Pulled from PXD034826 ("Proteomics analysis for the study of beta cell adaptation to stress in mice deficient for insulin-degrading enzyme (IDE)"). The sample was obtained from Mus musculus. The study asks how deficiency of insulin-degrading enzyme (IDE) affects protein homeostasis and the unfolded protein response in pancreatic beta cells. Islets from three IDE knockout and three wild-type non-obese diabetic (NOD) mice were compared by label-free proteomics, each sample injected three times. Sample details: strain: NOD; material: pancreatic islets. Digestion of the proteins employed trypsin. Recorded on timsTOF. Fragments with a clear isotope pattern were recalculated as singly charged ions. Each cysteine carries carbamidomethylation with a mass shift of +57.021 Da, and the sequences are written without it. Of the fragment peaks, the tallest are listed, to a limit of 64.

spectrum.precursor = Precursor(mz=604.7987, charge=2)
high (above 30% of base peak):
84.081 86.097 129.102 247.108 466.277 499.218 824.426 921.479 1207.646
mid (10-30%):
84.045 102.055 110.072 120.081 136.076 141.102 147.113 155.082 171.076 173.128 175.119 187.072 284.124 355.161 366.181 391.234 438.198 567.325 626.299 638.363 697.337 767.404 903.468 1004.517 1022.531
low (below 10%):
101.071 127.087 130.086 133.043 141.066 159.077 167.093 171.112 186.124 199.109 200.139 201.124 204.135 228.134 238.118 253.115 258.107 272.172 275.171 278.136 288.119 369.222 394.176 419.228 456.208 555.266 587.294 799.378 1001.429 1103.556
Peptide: ADTPGEATPPPR, 99%
Mods: none | Mass error: -0.4 ppm | Explained intensity: 40% | Backbone bonds with an ion: 10 of 11 | Neutral mass: 1207.583 Da | Cleavage: one end was not made by the enzyme
Matched peaks: 84.05 [E-H2O immonium], 102.06 [E immonium], 159.08 [a2], 175.12 [y1], 187.07 [b2], 258.11 [int. GEA], 272.17 [y2], 284.12 [int. PGE], 288.12 [b3], 355.16 [int. PGEA], 369.22 [y3], 456.21 [int. PGEAT], 466.28 [y4], 567.33 [y5], 638.36 [y6], 767.40 [y7], 824.43 [y8], 903.47 [y9-H2O], 921.48 [y9], 1004.52 [y10-H2O], 1022.53 [y10]